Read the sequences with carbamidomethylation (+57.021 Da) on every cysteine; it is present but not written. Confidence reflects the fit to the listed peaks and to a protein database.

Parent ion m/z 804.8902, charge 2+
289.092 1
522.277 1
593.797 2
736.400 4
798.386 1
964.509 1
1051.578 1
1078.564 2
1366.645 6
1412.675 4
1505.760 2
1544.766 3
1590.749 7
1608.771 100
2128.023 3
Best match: LECGANDIK[hydroxyisobutyryl]M[Oxidation]SLR
P(correct): 40%
Measured neutral mass: 1607.766 Da
Annotation:
289.092 1 n/a
522.277 1 y4+
593.797 2 n/a
736.400 4 y5+
798.386 1 n/a
964.509 1 y7+
1051.578 1 n/a
1078.564 2 y8+
1366.645 6 y11+
1412.675 4 n/a
1505.760 2 n/a
1544.766 3 n/a
1590.749 7 n/a
1608.771 100 precursor+
2128.023 3 n/a

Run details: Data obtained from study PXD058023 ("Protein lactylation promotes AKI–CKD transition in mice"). The sample under study is from Mus musculus. Sample conditions: material: kidney. Proteins were subjected to digestion with trypsin. Source instrument: timsTOF Pro. Note that fragments of known charge are reported as if singly charged.